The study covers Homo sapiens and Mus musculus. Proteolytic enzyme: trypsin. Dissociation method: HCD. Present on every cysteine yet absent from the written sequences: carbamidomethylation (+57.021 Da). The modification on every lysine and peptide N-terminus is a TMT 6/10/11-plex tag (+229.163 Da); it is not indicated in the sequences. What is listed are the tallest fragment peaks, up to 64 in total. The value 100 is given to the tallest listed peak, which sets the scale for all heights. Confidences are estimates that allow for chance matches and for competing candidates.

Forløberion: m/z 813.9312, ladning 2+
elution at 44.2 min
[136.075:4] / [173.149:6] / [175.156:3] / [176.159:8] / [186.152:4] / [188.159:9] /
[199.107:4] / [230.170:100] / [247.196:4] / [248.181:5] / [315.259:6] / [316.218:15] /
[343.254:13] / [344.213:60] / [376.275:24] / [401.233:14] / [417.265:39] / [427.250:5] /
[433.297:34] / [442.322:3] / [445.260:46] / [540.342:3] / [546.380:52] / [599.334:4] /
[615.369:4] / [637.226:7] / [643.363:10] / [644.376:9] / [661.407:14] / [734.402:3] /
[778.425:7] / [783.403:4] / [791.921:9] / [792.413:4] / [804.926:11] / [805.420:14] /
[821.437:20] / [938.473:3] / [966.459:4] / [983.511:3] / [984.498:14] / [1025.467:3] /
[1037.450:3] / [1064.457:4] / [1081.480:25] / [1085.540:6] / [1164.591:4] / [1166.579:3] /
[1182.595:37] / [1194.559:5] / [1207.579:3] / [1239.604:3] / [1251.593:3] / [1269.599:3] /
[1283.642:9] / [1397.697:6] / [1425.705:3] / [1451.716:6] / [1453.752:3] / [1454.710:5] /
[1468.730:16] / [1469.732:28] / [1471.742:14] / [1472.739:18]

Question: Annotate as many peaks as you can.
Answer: 136.075 imm Y; 199.107 internal TP; 230.170 whole tag; 316.218 a1; 344.213 b1; 376.275 y1; 417.265 a2; 427.250 b2-H2O; 433.297 y2; 445.260 b2; 546.380 y3; 615.369 a4; 637.226 internal PTYCD; 643.363 b4; 644.376 y4-NH3; 661.407 y4; 804.926 parent-H2O++; 805.420 parent-NH3++; 821.437 y5; 966.459 b6; 984.498 y6; 1064.457 b7-NH3; 1081.480 b7; 1085.540 y7; 1164.591 y8-H2O; 1182.595 y8; 1194.559 b8; 1251.593 b9; 1283.642 y9

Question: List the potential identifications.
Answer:
1. NTPTYCDLGK (0.99)